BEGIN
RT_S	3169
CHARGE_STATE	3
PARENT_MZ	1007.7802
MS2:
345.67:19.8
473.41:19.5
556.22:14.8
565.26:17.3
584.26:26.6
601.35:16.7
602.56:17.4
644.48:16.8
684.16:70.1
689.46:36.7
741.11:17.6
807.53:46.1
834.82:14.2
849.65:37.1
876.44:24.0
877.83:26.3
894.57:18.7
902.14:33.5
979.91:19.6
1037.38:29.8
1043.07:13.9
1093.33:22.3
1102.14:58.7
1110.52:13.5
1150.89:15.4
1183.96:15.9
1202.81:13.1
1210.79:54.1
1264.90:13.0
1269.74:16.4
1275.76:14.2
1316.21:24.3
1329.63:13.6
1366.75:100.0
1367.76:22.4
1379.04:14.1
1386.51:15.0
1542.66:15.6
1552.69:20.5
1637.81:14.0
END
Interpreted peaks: y(6)^2 or y(3) = 345.67, y(4) = 473.41, y(5) = 602.56, y(16)^3 = 644.48, y(11)^2 = 684.16, y(6) = 689.46, y(21)^3 = 807.53, y(7) = 849.65, y(23)^3 = 877.83, y(15)^2 = 902.14, y(19)-H2O^2 = 1093.33, y(19)^2 = 1102.14, y(21)^2 or b(21)^2 = 1210.79, y(10) = 1269.74, y(11) = 1366.75, y(11)+i = 1367.76, y(13) = 1552.69, b(15)-H2O = 1637.81
Call: EM(ox)DPIC(cam)GTNGKSYAN(deam)PC(cam)IFC(cam)SEKLGR 0.45; alternatively EM(ox)DPIC(cam)GTN(deam)GKSYANPC(cam)IFC(cam)SEKLGR 0.30
The site of the modification is ambiguous.
Precursor neutral mass: 3020.319 Da

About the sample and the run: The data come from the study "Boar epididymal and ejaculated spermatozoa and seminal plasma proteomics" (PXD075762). The sample comes from Sus scrofa domesticus. Conditions of this sample: strain: Pietrain; material: ejaculated spermatozoa; health: mature fertile; fraction: gel band 19; extract: SDS extraction, SDS-PAGE in-gel tryptic digest. The protease used was trypsin. Note that the data were acquired on LTQ Orbitrap Velos with CID fragmentation. The fragment scans are low resolution (about ±0.5 m/z).